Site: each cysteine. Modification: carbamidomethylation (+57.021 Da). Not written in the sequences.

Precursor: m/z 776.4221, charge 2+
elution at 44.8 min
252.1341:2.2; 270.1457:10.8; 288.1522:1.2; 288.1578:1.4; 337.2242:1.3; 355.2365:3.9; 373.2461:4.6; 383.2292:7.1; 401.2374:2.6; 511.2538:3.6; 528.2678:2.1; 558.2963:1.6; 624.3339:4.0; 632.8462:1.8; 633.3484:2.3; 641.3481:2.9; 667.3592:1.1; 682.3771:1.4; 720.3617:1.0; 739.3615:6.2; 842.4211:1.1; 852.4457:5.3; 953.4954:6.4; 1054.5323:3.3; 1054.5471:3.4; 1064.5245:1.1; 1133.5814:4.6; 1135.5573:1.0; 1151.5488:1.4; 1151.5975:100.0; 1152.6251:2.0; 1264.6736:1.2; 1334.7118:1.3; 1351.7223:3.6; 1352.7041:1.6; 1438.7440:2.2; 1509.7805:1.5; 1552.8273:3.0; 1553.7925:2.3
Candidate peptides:
  ISSLPTTLDINSYK [secure]
Chemical formula: C69H114N16O24
Monoisotopic mass: 1550.8192 Da
Precursor mass error: +6.7 ppm
Matched intensity: 85%
Cleavages seen: 10 of 13
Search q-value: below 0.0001
Neutral mass: 1550.830 Da
Order taken from the database: N11-K14
Annotation: 1151.5975 = y10, 270.1457 = b3-H2O, 383.2292 = b4-H2O, 953.4954 = y8, 739.3615 = y6, 852.4457 = y7, 373.2461 = a4, 1133.5814 = y10-H2O, 624.3339 = y5, 511.2538 = y4, 1351.7223 = y12, 1054.5471 = y9, 641.3481 = int. PTTLDI, 401.2374 = b4, 633.3484 = y11^2 13C, 1438.7440 = y13, 528.2678 = int. PTTLD, 632.8462 = y11^2, 288.1578 = b3, 682.3771 = b7-H2O, 1264.6736 = y11, 667.3592 = y12-H2O^2

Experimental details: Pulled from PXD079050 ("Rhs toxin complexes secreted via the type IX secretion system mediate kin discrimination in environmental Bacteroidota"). Sample organism: Chryseobacterium nematophagum. Sample details: material: culture supernatant (secreted proteins); time: overnight culture; extract: TCA precipitation. Peptides were produced with trypsin as the protease. Instrument = timsTOF HT.